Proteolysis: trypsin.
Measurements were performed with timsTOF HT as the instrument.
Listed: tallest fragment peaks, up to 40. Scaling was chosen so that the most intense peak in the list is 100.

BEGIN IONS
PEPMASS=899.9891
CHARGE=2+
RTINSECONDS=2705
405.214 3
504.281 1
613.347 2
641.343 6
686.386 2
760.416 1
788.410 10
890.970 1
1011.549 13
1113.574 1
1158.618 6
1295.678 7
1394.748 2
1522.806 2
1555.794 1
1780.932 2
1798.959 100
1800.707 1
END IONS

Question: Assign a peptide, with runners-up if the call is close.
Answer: IYQVHFPIDISNQPK
Match probability: 99%
Other contenders: none

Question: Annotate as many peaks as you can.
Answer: 405.214 is b3, 504.281 is b4, 613.347 is a5, 641.343 is b5, 686.386 is y6, 760.416 is a6, 788.410 is b6, 890.970 is precursor-H2O^2, 1011.549 is y9, 1113.574 is b9, 1158.618 is y10, 1295.678 is y11, 1394.748 is y12, 1522.806 is y13, 1555.794 is b13, 1798.959 is precursor

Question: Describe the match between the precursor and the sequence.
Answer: Theoretical m/z = 899.9780, thus error = +12.4 ppm.

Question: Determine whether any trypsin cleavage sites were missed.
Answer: The peptide contains none.

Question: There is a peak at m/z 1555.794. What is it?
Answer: m/z 1555.794 is assigned as b13, that is, the first 13 residues (IYQVHFPIDISNQ), charge 1+.